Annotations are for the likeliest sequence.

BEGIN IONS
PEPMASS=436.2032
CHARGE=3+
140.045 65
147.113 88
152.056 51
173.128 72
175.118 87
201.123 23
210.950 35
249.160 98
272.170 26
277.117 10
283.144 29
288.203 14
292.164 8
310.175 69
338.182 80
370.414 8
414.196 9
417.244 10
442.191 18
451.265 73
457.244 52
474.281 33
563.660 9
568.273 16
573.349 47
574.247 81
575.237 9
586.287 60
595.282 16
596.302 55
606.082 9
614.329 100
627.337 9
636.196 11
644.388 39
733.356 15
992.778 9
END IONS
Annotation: 147.11 [y1 +K], 310.18 [y2 +Y], 457.24 [y3 +F], 586.29 [y4 +E], 733.36 [y5 +F], 574.25 [b5], 292.16 [y2-18], 568.27 [y4-18], 442.19 [b4-17]
Rank 1: KDTNDFEFYK, 99%
Mods: none
Mass error: +0.0 ppm
Share of listed intensity explained: 28%
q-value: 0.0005
Taxon: Caenorhabditis elegans
Order taken from the database: K1-D5

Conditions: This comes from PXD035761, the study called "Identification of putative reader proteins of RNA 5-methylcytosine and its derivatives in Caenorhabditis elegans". Organism of origin: Caenorhabditis elegans. Sample details: material: whole worm lysate, RNA bait pulldown; time: gravid adult; medium: NGM plates with E. coli HB101. The peptides come from proteins digested with trypsin. Data acquired on Q Exactive. Processing: isotope clusters collapsed and converted to charge 1; other peaks left as measured.